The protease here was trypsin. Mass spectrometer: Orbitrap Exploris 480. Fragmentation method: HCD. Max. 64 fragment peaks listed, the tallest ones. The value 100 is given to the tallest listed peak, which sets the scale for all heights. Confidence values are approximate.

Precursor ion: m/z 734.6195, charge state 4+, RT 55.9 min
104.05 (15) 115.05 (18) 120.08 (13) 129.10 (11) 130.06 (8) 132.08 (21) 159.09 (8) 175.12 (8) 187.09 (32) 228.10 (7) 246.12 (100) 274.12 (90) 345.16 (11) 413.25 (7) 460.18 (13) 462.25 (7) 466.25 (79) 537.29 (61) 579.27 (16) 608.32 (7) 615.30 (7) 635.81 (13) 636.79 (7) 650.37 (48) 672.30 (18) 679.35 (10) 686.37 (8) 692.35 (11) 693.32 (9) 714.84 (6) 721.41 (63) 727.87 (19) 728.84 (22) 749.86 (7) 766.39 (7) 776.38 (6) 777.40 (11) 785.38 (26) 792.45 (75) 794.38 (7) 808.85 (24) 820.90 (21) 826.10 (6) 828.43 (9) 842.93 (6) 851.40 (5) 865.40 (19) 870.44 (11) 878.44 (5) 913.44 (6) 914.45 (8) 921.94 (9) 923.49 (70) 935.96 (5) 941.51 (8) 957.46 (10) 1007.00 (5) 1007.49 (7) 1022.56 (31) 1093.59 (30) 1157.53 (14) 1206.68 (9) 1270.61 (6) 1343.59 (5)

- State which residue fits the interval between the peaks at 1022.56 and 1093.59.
  The gap is 71.03, which matches alanine (A), residue mass 71.04.

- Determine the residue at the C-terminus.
  R, arginine.

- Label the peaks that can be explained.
  104.05 -> imm. M; 120.08 -> imm. F; 159.09 -> imm. W; 175.12 -> y1; 246.12 -> a2; 274.12 -> b2; 345.16 -> b3; 460.18 -> b4; 462.25 -> y9++; 466.25 -> y4; 537.29 -> y5; 608.32 -> PRPEQ internal; 650.37 -> y6; 679.35 -> PRPEQA internal; 721.41 -> y7; 792.45 -> y8; 808.85 -> b14++; 826.10 -> y23+++; 865.40 -> b15++; 921.94 -> b16++; 923.49 -> y9; 957.46 -> b17++; 1007.00 -> b18++; 1022.56 -> y10; 1093.59 -> y11; 1206.68 -> y12

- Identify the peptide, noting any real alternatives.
  SWADPRPEQASFEDLLAVMAALAPGHR - almost certain, 99%

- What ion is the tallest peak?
  m/z 246.12 represents a2, namely the first 2 residues (SW), charge 1+, minus CO.

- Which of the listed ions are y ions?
  y1, y4, y5, y6, y7, y8, y9, y10, y11, y12 and y23.

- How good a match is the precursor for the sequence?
  Error +1.4 ppm vs. calculated m/z 734.6184.

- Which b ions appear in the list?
  b2, b3, b4, b14, b15, b16, b17 and b18.